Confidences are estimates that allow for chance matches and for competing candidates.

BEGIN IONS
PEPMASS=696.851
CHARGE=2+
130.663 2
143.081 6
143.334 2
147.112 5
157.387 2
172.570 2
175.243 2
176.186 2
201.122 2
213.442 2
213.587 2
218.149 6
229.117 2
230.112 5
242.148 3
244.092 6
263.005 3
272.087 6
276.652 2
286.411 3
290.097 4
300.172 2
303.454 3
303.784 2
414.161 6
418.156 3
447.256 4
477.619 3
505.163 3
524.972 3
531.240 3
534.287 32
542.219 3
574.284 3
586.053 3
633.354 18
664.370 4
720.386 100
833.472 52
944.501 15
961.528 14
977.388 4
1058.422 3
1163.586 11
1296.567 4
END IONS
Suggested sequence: AASSDQLSVSTQAK - high
PTMs: none
Molecular formula: C56H97N17O24
Monoisotopic mass: 1391.6892 Da
Intensity explained: 82%
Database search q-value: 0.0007
Residues whose order the peaks leave open: S4-D5, T11-Q12
Peak identities: 143.081 b2, 147.112 y1, 201.122 y2-NH3, 218.149 y2, 230.112 b3, 242.148 int. QL, 244.092 int. DQ, 272.087 int. SSD-H2O, 290.097 int. SSD, 414.161 b5-H2O, 418.156 int. SSDQ, 447.256 y4, 534.287 y5, 542.219 b6-H2O, 633.354 y6, 720.386 y7, 833.472 y8, 944.501 y9-NH3, 961.528 y9, 1163.586 y11

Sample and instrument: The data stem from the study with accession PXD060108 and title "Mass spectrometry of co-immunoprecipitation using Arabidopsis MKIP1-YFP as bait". Taxon: Arabidopsis thaliana. Conditions of this sample: strain: Col-0; extract: anti-YFP co-immunoprecipitate. The sample was digested using trypsin. What were the spectra measured on? Q Exactive. Fragment m/z values are singly charged equivalents where a charge could be assigned, and as recorded otherwise.